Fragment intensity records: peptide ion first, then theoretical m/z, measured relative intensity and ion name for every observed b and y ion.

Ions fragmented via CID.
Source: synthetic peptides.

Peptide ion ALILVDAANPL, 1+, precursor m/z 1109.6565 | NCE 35
411.297 (20) b4
485.272 (20) y5
510.365 (60) b5
600.299 (40) y6
625.392 (30) b6
696.429 (130) b7
699.367 (20) y7
767.466 (350) b8
812.451 (20) y8
881.509 (999) b9
925.535 (10) y9
978.562 (60) b10

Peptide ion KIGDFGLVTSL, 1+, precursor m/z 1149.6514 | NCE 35
414.235 (70) b4
419.250 (20) y4
532.334 (40) y5
561.303 (120) b5
589.356 (250) y6
618.325 (60) b6
731.409 (350) b7
736.424 (180) y7
830.477 (999) b8
908.472 (30) y9
931.525 (569) b9
1018.557 (549) b10
1021.556 (70) y10

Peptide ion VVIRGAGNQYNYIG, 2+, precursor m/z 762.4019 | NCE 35
352.187 (20) y3
466.230 (10) y4
468.329 (50) b4
586.812 (50) b11(2+)
596.388 (80) b6
629.293 (30) y5
653.409 (40) b7
663.333 (80) y12(2+)
668.344 (999) b12(2+)
712.868 (20) y13(2+)
724.886 (689) b13(2+)
871.394 (10) y7
895.511 (70) b9
928.416 (20) y8
1056.474 (30) y10
1058.574 (80) b10
1172.617 (70) b11
1212.576 (10) y11
1335.680 (100) b12

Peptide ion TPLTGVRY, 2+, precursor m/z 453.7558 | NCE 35
182.081 (30) y1
199.108 (190) b2
312.192 (290) b3
338.182 (70) y2
354.706 (160) y6(2+)
363.219 (190) b7(2+)
403.232 (999) y7(2+)
413.239 (240) b4
437.251 (120) y3
470.261 (20) b5
494.272 (759) y4
569.329 (70) b6
595.320 (859) y5
708.404 (569) y6
725.430 (30) b7
805.457 (40) y7

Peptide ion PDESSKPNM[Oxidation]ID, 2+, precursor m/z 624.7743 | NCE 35
213.087 (243) b2
247.129 (64) y2
342.130 (384) b3
394.164 (51) y3
410.697 (102) y7(2+)
428.196 (13) b8(2+)
429.162 (320) b4
501.713 (320) b9(2+)
508.207 (77) y4
516.194 (371) b5
518.734 (102) y9(2+)
558.255 (999) b10(2+)
576.248 (102) y10(2+)
605.260 (999) y5
644.289 (756) b6
733.355 (307) y6
741.341 (26) b7
820.387 (320) y7
855.384 (115) b8
907.419 (435) y8
1002.420 (230) b9
1036.462 (474) y9
1151.489 (166) y10

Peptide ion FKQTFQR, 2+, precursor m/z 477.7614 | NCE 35
175.119 (50) y1
276.171 (290) b2
303.178 (40) y2
404.229 (300) b3
450.246 (460) y3
505.277 (20) b4
551.294 (310) y4
652.345 (10) b5
679.352 (999) y5
780.404 (30) b6

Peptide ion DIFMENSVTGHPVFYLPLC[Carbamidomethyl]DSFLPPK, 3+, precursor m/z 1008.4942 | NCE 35
341.218 (150) y3
376.187 (10) b3
587.302 (160) y10(2+)
636.270 (20) b5
643.844 (40) y11(2+)
688.403 (20) y6
714.335 (20) b13(2+)
750.313 (20) b6
787.869 (50) b14(2+)
798.910 (20) y13(2+)
803.430 (90) y7
837.345 (10) b7
869.401 (220) b15(2+)
896.971 (50) y15(2+)
925.943 (430) b16(2+)
936.413 (20) b8
963.460 (90) y8
965.500 (30) y16(2+)
974.469 (40) b17(2+)
994.011 (60) y17(2+)
1031.011 (40) b18(2+)
1037.461 (20) b9
1044.535 (150) y18(2+)
1076.544 (20) y9
1094.482 (30) b10
1111.026 (40) b19(2+)
1137.585 (50) y20(2+)
1168.540 (10) b20(2+)
1173.597 (549) y10
1194.606 (80) y21(2+)
1231.541 (40) b11
1259.128 (100) y22(2+)
1285.590 (50) b22(2+)
1286.681 (80) y11
1324.648 (120) y23(2+)
1328.594 (20) b12
1342.132 (999) b23(2+)
1390.659 (30) b24(2+)
1427.662 (30) b13
1449.745 (20) y12
1574.731 (20) b14
1737.794 (30) b15
1850.878 (70) b16

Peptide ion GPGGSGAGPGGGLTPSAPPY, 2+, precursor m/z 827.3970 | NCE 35
269.124 (10) b4
279.134 (130) y2
376.187 (589) y3
413.178 (20) b6
447.224 (30) y4
534.256 (110) y5
541.237 (20) b8
631.309 (440) y6
638.289 (20) b9
695.311 (40) b10
732.356 (220) y7
752.332 (809) b11
809.354 (340) b12
845.440 (10) y8
902.462 (30) y9
922.438 (160) b13
1016.505 (10) y11
1023.485 (440) b14
1113.557 (30) y12
1170.579 (60) y13
1207.570 (40) b16
1278.607 (999) b17
1298.638 (10) y15
1375.660 (40) b18

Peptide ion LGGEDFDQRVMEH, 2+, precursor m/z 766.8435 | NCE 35
285.119 (50) y2
357.177 (20) b4
400.198 (30) y6(2+)
416.160 (80) y3
472.204 (80) b5
509.733 (20) b9(2+)
515.228 (70) y4
531.245 (60) y8(2+)
559.267 (10) b10(2+)
588.759 (120) y9(2+)
619.272 (50) b6
653.280 (50) y10(2+)
671.329 (150) y5
681.791 (210) y11(2+)
689.309 (60) b12(2+)
710.302 (200) y12(2+)
734.299 (280) b7
799.388 (400) y6
862.358 (90) b8
914.415 (150) y7
1018.459 (150) b9
1061.483 (220) y8
1117.527 (150) b10
1176.510 (100) y9
1248.568 (250) b11
1377.610 (999) b12

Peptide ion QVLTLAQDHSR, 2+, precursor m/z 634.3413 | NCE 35
262.151 (97) y2
399.210 (193) y3
464.236 (354) y8(2+)
514.237 (97) y4
520.778 (999) y9(2+)
555.350 (32) b5
570.312 (129) y10(2+)
642.295 (64) y5
713.333 (226) y6
826.417 (129) y7
927.464 (161) y8
1006.532 (129) b9
1040.548 (64) y9
1093.564 (97) b10